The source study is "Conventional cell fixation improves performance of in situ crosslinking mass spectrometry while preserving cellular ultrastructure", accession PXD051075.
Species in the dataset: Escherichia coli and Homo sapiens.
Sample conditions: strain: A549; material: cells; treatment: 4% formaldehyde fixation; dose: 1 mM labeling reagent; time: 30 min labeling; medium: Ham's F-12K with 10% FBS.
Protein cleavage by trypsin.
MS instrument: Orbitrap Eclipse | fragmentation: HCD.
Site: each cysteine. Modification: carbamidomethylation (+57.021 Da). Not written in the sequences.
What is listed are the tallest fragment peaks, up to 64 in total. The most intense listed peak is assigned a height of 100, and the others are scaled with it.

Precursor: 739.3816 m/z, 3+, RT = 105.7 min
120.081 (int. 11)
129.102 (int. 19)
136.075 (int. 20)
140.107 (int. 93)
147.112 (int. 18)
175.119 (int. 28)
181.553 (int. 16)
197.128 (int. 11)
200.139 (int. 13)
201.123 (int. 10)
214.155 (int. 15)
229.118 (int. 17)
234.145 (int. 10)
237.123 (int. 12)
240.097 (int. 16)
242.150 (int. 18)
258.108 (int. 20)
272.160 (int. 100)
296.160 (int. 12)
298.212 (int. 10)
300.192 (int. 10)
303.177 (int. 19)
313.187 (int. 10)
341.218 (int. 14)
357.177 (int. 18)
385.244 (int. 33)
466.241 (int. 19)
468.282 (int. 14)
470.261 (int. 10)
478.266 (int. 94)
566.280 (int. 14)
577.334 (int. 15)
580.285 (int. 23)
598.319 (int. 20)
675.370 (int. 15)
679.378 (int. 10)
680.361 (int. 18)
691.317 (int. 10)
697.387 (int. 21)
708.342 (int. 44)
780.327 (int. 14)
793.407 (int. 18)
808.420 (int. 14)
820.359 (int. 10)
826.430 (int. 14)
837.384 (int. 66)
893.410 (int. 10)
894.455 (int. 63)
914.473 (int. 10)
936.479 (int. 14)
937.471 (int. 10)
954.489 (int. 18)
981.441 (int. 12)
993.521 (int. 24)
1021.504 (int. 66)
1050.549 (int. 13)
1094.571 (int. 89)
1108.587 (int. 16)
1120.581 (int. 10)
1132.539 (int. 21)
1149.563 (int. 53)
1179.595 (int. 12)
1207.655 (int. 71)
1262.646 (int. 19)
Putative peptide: QLVEQVEQIQK(+56.03)EQNYQR (0.90)
Precursor error: -0.2 ppm | Explained intensity: 41% | Bonds covered: 15 of 16 | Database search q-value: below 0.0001 | Organism: Homo sapiens | Measured neutral mass: 2215.123 Da
Peak labels:
136.075,imm. Y
175.119,y1
214.155,a2
242.150,b2
303.177,y2
341.218,b3
357.177,VEQ internal
466.241,y3
470.261,b4
566.280,y8-H2O^2
580.285,y4
598.319,b5
679.378,b6-H2O
680.361,b6-NH3
691.317,y5-NH3
697.387,b6
708.342,y5
808.420,b7-H2O
820.359,y6-NH3
826.430,b7
837.384,y6
936.479,b8-H2O
937.471,b8-NH3
954.489,b8
1021.504,y7
1050.549,b9-NH3
1132.539,y8-NH3
1149.563,y8
1262.646,y9